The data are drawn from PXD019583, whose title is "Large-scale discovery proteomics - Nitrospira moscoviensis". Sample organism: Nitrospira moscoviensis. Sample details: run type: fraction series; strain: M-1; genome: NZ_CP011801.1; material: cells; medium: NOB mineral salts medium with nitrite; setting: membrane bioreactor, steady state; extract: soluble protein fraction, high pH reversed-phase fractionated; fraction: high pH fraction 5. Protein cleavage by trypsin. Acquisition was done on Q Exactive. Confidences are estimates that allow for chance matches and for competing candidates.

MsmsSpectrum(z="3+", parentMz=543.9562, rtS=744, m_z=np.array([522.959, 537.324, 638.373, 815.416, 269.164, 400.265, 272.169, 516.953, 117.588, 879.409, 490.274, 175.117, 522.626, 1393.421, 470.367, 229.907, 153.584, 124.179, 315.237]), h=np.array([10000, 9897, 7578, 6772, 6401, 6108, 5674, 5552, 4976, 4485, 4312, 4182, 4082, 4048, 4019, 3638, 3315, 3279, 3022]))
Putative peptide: RYVAM(+15.99)GGQITHKPR (99%)
Modifications: oxidation on M5
Molecular formula: C70H116N24O19S
Calculated mass: 1628.8569 Da
Precursor error: -6.2 ppm
Share of listed intensity explained: 59%
Cleavages seen: 7 of 13
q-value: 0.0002
From protein: Putative Nitrite oxidoreductase, cytochrome c containing membrane subunit (NITMOv2_3640, A0A0K2GHE3)
Neutral mass: 1628.847 Da
Fragment ions: 537.324 y4, 638.373 y5, 815.416 b8-CH4SO, 269.164 y4²⁺, 400.265 y3, 272.169 y2, 879.409 b8, 490.274 b4, 175.117 y1, 522.626 precursor-CH4SO³⁺